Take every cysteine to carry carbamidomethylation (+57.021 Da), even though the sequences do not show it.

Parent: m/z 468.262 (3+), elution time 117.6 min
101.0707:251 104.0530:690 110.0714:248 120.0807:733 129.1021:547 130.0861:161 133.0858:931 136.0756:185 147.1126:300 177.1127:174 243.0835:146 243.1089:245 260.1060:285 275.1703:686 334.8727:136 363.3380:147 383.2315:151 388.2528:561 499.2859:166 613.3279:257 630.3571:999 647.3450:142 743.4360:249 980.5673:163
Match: MQSLSLLNQLGAK
How sure: 0.99
Modifications: none
Elemental formula: C60H107N17O19S
Bond coverage: 6 of 12
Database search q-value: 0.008
Residues the ladder does not order: M1-Q2, S3-L6, N8-Q9, G11-A12
Marked peaks:
101.0707 251 imm Q
104.0530 690 imm M
110.0714 248 n/a
120.0807 733 n/a
129.1021 547 y1-H2O
130.0861 161 y1-NH3
133.0858 931 n/a
136.0756 185 n/a
147.1126 300 y1
177.1127 174 n/a
243.0835 146 b2-NH3
243.1089 245 internal NQ
260.1060 285 b2
275.1703 686 y3
334.8727 136 n/a
363.3380 147 n/a
383.2315 151 n/a
388.2528 561 y4
499.2859 166 y5-NH3
613.3279 257 y6-NH3
630.3571 999 y6
647.3450 142 n/a
743.4360 249 y7
980.5673 163 n/a

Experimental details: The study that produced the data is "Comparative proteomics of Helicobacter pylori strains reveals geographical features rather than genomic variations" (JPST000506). Experimental condition: organism: Helicobacter pylori. Digestion enzyme: trypsin.